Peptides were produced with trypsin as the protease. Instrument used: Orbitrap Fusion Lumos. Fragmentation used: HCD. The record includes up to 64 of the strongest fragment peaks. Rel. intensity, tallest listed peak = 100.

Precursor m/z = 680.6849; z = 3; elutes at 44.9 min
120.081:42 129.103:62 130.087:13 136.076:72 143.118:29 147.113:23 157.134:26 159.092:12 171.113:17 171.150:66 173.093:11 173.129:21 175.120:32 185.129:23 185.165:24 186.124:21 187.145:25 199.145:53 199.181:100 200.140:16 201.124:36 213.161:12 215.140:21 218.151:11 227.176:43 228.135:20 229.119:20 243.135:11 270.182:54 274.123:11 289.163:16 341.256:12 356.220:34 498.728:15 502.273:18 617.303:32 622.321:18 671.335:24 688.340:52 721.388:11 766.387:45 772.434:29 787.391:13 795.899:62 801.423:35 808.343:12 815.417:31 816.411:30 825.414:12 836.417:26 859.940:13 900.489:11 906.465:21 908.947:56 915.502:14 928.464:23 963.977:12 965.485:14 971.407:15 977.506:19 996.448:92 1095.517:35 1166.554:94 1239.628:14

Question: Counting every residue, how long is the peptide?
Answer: A total of 19 residues.

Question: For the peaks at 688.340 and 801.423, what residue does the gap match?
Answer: Spacing 113.083 -> leucine or isoleucine (L/I), residue mass 113.084.

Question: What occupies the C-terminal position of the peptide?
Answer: Arginine, R.

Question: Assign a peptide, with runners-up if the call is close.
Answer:
* LATEEGYKTFVIADNVGGR - 0.99

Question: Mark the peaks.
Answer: 120.08 imm(F); 136.08 imm(Y); 157.13 a2+; 175.12 y1+; 185.13 b2+; 289.16 y3+; 502.27 y5+; 617.30 y6+; 688.34 y7+; 801.42 y8+; 900.49 y9+; 928.46 y17++; 963.98 y18++; 1239.63 b11+

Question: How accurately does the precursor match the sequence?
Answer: +0.2 ppm, based on a calculated m/z of 680.6847.

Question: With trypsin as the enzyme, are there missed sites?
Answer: missed=1; after K8.